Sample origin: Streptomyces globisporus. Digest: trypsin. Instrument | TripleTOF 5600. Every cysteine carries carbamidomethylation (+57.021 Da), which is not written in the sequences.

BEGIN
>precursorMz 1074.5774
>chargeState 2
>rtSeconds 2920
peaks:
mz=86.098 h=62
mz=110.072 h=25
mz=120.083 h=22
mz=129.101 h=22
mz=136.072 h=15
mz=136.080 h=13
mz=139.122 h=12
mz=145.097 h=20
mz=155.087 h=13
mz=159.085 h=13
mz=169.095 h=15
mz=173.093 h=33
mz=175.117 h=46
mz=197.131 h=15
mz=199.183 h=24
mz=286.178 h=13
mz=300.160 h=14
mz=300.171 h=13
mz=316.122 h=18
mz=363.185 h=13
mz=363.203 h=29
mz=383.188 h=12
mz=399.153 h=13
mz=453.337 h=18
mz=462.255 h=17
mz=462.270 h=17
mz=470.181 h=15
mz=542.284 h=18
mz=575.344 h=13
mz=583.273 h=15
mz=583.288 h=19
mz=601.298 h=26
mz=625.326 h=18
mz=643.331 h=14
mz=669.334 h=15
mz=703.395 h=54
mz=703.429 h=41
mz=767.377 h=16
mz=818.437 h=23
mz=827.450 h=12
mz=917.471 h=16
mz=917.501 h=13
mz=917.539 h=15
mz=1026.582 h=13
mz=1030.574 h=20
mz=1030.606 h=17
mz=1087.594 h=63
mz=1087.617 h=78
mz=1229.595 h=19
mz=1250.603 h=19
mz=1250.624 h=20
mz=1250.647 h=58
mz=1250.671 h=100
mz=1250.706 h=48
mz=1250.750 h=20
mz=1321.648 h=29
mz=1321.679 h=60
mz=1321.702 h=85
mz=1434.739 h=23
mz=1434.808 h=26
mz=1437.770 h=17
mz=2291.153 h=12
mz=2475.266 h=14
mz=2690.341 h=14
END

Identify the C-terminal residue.
It is arginine (R).

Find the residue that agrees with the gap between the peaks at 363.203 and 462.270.
The spacing of 99.067 matches valine (V), whose residue mass is 99.068.

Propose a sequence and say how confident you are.
ILTAEDALAYGLVDQIVSTR, 99%

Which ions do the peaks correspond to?
175.117: y(1); 363.203: y(3); 462.270: y(4); 575.344: y(5); 818.437: y(7); 917.501: y(8); 1030.574: y(9); 1087.617: y(10); 1250.671: y(11); 1321.702: y(12); 1434.808: y(13); 643.331: b(6); 827.450: b(8); 625.326: b(6)-H2O; 199.183: a(2); 286.178: internal-LTA; 86.098: immonium L/I

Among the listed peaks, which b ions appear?
b6 and b8.

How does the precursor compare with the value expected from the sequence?
The m/z should be 1074.5810 in theory, so the error is -3.3 ppm.

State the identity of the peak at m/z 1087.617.
The m/z 1087.617 peak is y(10), meaning the last 10 residues (GLVDQIVSTR), charge 1+.

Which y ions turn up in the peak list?
y1, y3, y4, y5, y7, y8, y9, y10, y11, y12 and y13.